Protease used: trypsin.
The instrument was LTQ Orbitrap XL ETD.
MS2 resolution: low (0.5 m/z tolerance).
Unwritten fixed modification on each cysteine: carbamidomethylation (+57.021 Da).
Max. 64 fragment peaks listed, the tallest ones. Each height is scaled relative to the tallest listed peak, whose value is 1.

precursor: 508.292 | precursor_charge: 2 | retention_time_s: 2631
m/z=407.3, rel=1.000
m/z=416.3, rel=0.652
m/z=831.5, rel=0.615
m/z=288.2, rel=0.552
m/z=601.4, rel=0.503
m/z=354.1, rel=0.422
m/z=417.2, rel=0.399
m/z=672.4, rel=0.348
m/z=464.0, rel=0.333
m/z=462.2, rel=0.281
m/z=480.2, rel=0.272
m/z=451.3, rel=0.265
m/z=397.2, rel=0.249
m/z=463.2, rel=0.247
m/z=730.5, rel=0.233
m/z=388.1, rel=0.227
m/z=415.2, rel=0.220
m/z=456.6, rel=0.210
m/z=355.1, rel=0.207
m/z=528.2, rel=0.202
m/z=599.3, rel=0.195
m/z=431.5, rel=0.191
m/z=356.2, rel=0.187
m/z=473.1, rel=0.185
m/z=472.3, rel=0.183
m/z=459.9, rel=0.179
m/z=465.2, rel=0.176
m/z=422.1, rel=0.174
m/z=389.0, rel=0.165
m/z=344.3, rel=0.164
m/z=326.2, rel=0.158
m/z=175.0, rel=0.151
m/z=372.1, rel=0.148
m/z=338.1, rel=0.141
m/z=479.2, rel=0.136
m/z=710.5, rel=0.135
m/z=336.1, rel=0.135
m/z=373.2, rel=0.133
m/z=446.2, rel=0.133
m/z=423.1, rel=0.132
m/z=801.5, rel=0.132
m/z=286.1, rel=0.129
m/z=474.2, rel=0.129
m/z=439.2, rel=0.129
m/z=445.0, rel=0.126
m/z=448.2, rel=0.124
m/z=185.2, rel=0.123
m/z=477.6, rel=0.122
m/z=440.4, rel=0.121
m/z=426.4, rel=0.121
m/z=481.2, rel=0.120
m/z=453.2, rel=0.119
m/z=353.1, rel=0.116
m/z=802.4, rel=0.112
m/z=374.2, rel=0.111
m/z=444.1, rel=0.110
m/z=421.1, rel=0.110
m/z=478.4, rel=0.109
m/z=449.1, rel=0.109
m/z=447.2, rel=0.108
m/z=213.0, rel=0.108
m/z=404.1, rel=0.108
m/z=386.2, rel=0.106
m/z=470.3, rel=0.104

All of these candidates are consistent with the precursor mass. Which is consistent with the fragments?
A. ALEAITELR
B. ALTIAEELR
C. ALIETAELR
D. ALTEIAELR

ALTEIAELR, candidate D. Count the b and y ions that match: 8 for A, 11 for B, 9 for C and 13 for D.

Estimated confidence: almost certain
Assigned peaks:
y7++	416.3
y7	831.5
y2	288.2
y5	601.4
b4-H2O	397.2
y6	730.5
b4	415.2
b5	528.2
b6	599.3
y1	175.0
b3	286.1
b2	185.2
y4-H2O	470.3